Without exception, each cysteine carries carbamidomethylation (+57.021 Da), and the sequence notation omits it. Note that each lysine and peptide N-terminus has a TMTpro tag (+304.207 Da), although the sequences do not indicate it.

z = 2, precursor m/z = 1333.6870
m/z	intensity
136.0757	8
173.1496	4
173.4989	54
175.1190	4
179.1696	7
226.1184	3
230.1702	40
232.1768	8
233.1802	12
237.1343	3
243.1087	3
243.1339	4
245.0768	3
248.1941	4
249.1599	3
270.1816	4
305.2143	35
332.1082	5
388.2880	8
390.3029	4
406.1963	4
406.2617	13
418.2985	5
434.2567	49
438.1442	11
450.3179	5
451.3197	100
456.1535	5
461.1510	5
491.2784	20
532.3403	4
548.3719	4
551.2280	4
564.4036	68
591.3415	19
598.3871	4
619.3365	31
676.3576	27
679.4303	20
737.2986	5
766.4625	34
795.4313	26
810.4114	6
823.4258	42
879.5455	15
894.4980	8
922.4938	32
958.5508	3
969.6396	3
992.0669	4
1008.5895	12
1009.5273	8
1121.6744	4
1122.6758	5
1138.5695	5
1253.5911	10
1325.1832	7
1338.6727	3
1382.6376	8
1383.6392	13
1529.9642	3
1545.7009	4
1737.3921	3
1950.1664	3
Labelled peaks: {"136.08": "imm(Y)", "243.11": "int. GQG", "243.13": "int. LE", "245.08": "int. ED", "305.21": "intact tag", "332.11": "int. SED", "406.20": "int. EYL", "406.26": "a1", "434.26": "b1", "451.32": "y1", "461.15": "int. SEDE", "491.28": "b2", "564.40": "y2", "591.34": "a3", "619.34": "b3", "676.36": "b4", "679.43": "y3", "766.46": "y4", "795.43": "a5", "823.43": "b5", "879.55": "y5", "894.50": "a6", "922.49": "b6", "1008.59": "y6", "1009.53": "b7", "1121.67": "y7", "1122.68": "y7+i", "1138.57": "b8", "1253.59": "b9", "1325.18": "precursor-17(2+)", "1382.64": "b10", "1383.64": "b10+i", "1545.70": "b11"}
Interpretation: EGQGFVSEDEYLEISDIK
Est. probability: 0.99
Modified residues: only the fixed ones | Formula: C106[13C]14H186N22[15N]4O41 | Calculated monoisotopic mass: 2665.3620 Da | Backbone bonds with an ion: 17 of 17 | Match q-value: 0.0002 | Protein match: Opioid-binding protein/cell adhesion molecule (Opcml, P32736) | Taxon: Rattus norvegicus | Stretches of unproven order: none

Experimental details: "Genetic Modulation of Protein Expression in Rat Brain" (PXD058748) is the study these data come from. Source organism: Rattus norvegicus. The sample: material: whole brain. The protease used was trypsin. Setup: Orbitrap Fusion, HCD.